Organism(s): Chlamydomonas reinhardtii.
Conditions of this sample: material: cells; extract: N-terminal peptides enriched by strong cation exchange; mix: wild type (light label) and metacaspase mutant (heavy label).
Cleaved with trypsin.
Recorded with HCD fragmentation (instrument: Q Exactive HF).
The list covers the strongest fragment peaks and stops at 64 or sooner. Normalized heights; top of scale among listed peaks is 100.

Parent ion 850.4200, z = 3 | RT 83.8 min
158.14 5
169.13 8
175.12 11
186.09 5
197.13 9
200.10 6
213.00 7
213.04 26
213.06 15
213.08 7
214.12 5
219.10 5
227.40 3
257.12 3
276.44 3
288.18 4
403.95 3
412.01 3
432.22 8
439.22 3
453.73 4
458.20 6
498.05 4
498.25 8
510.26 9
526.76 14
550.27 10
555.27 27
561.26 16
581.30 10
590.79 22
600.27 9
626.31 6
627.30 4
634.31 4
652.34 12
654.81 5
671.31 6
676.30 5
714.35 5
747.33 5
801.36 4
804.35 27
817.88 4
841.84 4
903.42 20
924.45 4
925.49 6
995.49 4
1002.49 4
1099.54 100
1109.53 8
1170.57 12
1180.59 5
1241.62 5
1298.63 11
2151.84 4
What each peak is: int PV-CO at 169.13 | y1 at 175.12 | int AGG at 186.09 | int PV at 197.13 | int AAG at 200.10 | b3 at 214.12 | int AAGG at 257.12 | y4 at 432.22 | b6 at 439.22 | b7 at 510.26 | y11 2+ at 550.27 | y5 at 561.26 | b8 at 581.30 | b9 at 652.34 | y6 at 676.30 | y7 at 747.33 | y8 at 804.35 | y9 at 903.42 | b13 at 924.45 | b14 at 995.49 | y10 at 1002.49 | y11 at 1099.54 | b16 at 1109.53 | y12 at 1170.57 | y13 at 1241.62 | y14 at 1298.63
What it could be: {"VGGGPAAAAGGSAAGGAAGAAPVVGADEGAER": "almost certain"}
PTMs: none | Monoisotopic mass: 2548.2266 Da | Mass error: +4.5 ppm | Backbone bonds with an ion: 20 of 31 | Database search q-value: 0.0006 | Organism: Chlamydomonas reinhardtii | Precursor neutral mass: 2548.238 Da | Residues whose order the peaks leave open: V1-G3, G4-A6, G10-A13, G29-E31